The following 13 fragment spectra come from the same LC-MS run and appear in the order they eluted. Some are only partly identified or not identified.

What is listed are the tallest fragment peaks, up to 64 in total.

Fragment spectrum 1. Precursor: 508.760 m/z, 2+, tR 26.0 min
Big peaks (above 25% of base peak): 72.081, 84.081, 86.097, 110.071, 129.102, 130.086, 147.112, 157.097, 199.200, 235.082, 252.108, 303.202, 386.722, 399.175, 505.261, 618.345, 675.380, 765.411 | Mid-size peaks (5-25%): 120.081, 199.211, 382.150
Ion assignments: 235.08 = b2-NH3, 129.10 = y1-H2O, 252.11 = b2, 72.08 = Imm-V, 110.07 = Imm-H, 147.11 = y1, 84.08 = Imm-K-NH3, 130.09 = y1-NH3, 765.41 = y7, 303.20 = y3, 157.10 = int GV, 618.35 = y6, 86.10 = Imm-L/I, 505.26 = y5, 399.18 = b3, 382.15 = b3-NH3, 120.08 = Imm-F
ID: NHFISDGVK
Certainty: 99%
Formula: C45H69N13O14 | Residues whose order the peaks leave open: N1-H2, S5-D6, G7-V8

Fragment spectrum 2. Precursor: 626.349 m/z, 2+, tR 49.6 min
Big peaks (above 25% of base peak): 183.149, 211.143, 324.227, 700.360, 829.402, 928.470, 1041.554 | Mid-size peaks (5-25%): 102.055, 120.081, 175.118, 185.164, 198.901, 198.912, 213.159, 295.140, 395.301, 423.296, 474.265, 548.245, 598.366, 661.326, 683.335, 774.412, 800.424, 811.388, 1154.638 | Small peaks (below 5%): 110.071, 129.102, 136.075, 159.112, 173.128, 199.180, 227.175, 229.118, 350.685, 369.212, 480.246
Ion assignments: 700.36 = y6, 211.14 = b2, 183.15 = a2, 1041.55 = y9, 928.47 = y8, 829.40 = y7, 324.23 = b3, 175.12 = y1, 474.27 = y4, 811.39 = y7-H2O, 1154.64 = y10, 185.16 = int LV-CO, 683.34 = y6-NH3, 102.06 = Imm-E, 395.30 = a4, 423.30 = b4, 213.16 = int LV, 227.18 = int LL, 350.69 = y6 2+, 199.18 = int LL-CO, 229.12 = int VE
ID: PLLVEPEGIER
Certainty: 99%
Formula: C56H94N14O18 | Residues whose order the peaks leave open: P6-E7, G8-E10

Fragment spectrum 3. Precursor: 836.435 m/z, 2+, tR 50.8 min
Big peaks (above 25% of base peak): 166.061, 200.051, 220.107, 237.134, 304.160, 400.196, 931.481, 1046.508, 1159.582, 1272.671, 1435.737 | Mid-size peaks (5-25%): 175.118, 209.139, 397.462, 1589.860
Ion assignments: 237.13 = b2, 400.20 = b3, 931.48 = y8, 1046.51 = y9, 1159.58 = y10, 304.16 = y2, 1435.74 = y12, 1272.67 = y11, 209.14 = a2, 175.12 = y1
ID: VHYILN(+0.98)GQILTDER
Certainty: 99%
Formula: C74H118N20O24 | Residues whose order the peaks leave open: V1-H2, G7-D12

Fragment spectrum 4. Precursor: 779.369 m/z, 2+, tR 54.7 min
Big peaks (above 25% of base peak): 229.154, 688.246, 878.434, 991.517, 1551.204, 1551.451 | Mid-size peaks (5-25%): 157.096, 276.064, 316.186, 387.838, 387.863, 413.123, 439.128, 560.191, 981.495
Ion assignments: 229.15 = y2, 688.25 = b5, 316.19 = y3, 276.06 = b2, 560.19 = b4, 413.12 = b3, 157.10 = int GV
ID: C(+57.02)DHFQPISTGVSPL
Certainty: 90%
Formula: C68H104N18O22S | Residues whose order the peaks leave open: C1-D2, P6-V11, P13-L14

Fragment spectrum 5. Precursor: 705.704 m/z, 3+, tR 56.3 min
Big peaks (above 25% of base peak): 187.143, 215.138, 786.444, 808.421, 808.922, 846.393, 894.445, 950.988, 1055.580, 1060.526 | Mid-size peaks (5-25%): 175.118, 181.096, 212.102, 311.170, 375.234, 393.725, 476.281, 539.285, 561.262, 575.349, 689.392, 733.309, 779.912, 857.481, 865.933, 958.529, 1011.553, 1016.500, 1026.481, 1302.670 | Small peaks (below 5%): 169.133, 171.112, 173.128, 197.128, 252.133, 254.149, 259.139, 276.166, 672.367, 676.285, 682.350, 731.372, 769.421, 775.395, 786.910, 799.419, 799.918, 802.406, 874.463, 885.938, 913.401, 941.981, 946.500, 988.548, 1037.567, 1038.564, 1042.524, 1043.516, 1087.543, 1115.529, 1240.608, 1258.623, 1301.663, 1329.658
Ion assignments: no assignments
ID: none found

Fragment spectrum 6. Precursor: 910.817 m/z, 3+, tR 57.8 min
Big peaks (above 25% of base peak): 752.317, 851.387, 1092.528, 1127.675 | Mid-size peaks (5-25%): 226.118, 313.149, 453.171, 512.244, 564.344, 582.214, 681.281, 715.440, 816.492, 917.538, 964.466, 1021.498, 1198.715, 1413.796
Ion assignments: 1127.68 = y10, 1092.53 = b10, 752.32 = b6, 851.39 = b7, 917.54 = y8, 1198.72 = y11, 226.12 = int PQ, 964.47 = b8, 681.28 = b5, 1021.50 = b9, 582.21 = b4, 1413.80 = y13, 313.15 = int PQS, 512.24 = int PQSQA, 816.49 = y7, 715.44 = y6, 453.17 = b3, 564.34 = y10 2+
ID: (+57.02)-EEHEVAVLGAPQSQAPLTTTVINIR
Certainty: 70%

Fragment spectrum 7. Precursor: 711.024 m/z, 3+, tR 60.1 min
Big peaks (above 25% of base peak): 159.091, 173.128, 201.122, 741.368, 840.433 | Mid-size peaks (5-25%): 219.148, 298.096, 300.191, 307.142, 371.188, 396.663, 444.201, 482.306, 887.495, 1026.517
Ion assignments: 741.37 = y6, 173.13 = a2, 201.12 = b2, 840.43 = y7, 159.09 = Imm-W, 444.20 = y3, 371.19 = y6 2+, 307.14 = y2, 1026.52 = y8, 300.19 = b3, 298.10 = int HC(+57.02)
ID: TVVFDTGSANLWVPSIHC(+57.02)K
Certainty: 90%
Formula: C96H147N25O28S | Residues whose order the peaks leave open: T1-V2, F4-L11, P14-I16, C18-K19

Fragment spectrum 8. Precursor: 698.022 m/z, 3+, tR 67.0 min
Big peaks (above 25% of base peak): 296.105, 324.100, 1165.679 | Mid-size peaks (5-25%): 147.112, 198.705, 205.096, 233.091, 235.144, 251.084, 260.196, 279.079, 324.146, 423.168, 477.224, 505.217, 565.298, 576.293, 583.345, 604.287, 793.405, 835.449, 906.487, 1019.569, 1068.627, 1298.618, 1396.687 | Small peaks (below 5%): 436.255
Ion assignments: 296.11 = a2, 1165.68 = y10, 324.10 = b2, 423.17 = b3, 583.35 = y10 2+, 1068.63 = y9, 260.20 = y2, 205.10 = int GF, 565.30 = int PPQIE, 147.11 = y1, 505.22 = int YGFH, 835.45 = y14 2+, 436.26 = int PPQI
ID: C(+57.02)YVYGFHPPQIEIDLLK
Certainty: 90%
Formula: C99H146N22O26S | Residues whose order the peaks leave open: C1-Y2, Y4-H7, P9-L15

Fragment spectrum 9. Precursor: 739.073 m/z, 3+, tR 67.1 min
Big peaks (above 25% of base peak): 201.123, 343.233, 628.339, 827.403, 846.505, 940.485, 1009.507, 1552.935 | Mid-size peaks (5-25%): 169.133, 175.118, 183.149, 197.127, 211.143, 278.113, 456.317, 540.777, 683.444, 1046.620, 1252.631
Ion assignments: 343.23 = y3, 827.40 = b7, 201.12 = int LS, 846.51 = y7, 940.49 = b8, 1009.51 = b9-H2O, 456.32 = y4, 278.11 = int YN, 1252.63 = b12-H2O, 211.14 = int LP, 540.78 = b10-H2O 2+, 683.44 = y6, 197.13 = int PV, 1046.62 = y9, 169.13 = int PV-CO, 183.15 = int LP-CO
ID: LMRPEAELSAATVYNLLPVK
Certainty: 90%
Formula: C100H167N25O29S | Residues whose order the peaks leave open: L1-E7, S9-A11, T12-V13, N15-L16, P18-K20

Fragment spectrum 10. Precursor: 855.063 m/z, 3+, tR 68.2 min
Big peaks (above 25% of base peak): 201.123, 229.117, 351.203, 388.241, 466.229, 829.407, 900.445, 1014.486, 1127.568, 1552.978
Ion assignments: 1014.49 = y9, 229.12 = b2, 351.20 = y3, 1127.57 = y10, 201.12 = a2, 900.45 = y8, 466.23 = y4
ID: VELSDIN(+0.98)GDAGSNYINASYIDGFK
Certainty: 80%
Not ruled out: VELSDINGDAGSN(+0.98)YINASYIDGFK (prob. 10%)

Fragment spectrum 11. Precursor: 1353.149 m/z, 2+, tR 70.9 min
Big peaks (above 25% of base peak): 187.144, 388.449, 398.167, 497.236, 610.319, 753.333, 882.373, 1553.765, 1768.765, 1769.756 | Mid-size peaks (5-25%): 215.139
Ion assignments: 398.17 = int PNGE, 1769.76 = y15 iso1, 610.32 = int PNGEVI, 753.33 = y6, 497.24 = int PNGEV, 1768.77 = y15, 882.37 = y7, 187.14 = a2, 215.14 = b2
ID: TILPNGEVIADTEELDIENC(+57.02)FANK
Certainty: 60%

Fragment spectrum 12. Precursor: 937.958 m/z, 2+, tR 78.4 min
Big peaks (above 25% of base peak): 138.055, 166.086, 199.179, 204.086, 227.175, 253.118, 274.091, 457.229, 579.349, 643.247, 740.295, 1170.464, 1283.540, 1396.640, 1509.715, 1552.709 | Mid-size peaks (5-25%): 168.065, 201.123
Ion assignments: 1396.64 = b12, 740.30 = int PHDQFD, 1509.72 = b13, 199.18 = a2, 253.12 = y2, 227.18 = b2, 457.23 = b4, 166.09 = y1, 201.12 = int LS
ID: ILDDLSPHDQFDLISF
Certainty: 90%
Formula: C86H127N19O28 | Residues whose order the peaks leave open: L5-D12

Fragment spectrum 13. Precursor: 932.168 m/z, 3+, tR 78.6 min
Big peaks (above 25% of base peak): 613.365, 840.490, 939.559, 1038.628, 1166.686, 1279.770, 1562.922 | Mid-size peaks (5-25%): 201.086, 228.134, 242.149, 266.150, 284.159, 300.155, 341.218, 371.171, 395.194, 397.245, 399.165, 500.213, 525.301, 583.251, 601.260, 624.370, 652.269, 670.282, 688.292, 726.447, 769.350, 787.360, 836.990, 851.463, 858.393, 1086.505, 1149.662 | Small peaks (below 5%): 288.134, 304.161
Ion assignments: 939.56 = y8, 613.37 = y5, 840.49 = y7, 1038.63 = y9, 1166.69 = y10, 1562.92 = y14, 1279.77 = y11, 726.45 = y6, 525.30 = int PSVLQ, 284.16 = int PSV, 266.15 = int PSV-H2O, 624.37 = int PSVLQV, 228.13 = int VQ, 787.36 = b7-H2O, 1149.66 = y10-NH3, 300.16 = int VAE, 399.17 = b3-H2O, 397.25 = int PSVL, 242.15 = int LQ, 858.39 = b8-H2O, 688.29 = b6-H2O, 341.22 = int VLQ, 500.21 = b4-H2O, 201.09 = int AE, 1086.51 = b10-H2O, 601.26 = b5-H2O, 836.99 = y15-H2O 2+, 288.13 = int TW, 304.16 = y2
ID: ETWTTSVAEVQPSVLQVVNLPLVER
Certainty: 90%
Formula: C125H204N32O40 | Residues whose order the peaks leave open: E1-Q11, P12-V14, P21-V23, E24-R25

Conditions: Species of origin: Bos taurus. Cells incubated 12 h in RPMI with 20% EV-depleted FCS; EV isolated from supernatant by ultracentrifugation, trypsin-digested; nanoLC-MS/MS on Q Exactive HF with Ultimate 3000; label-free quantification in Progenesis QI, Mascot search. Recorded for this sample: strain: TBL20 (BL20 infected with Theileria annulata Hissar); material: extracellular vesicles from culture supernatant; treatment: Theileria annulata infection; time: 12 hours conditioning; medium: RPMI with 20% EV-depleted fetal calf serum; extract: ultracentrifugation EV pellet, tryptic digest. Peptides were produced with trypsin as the protease.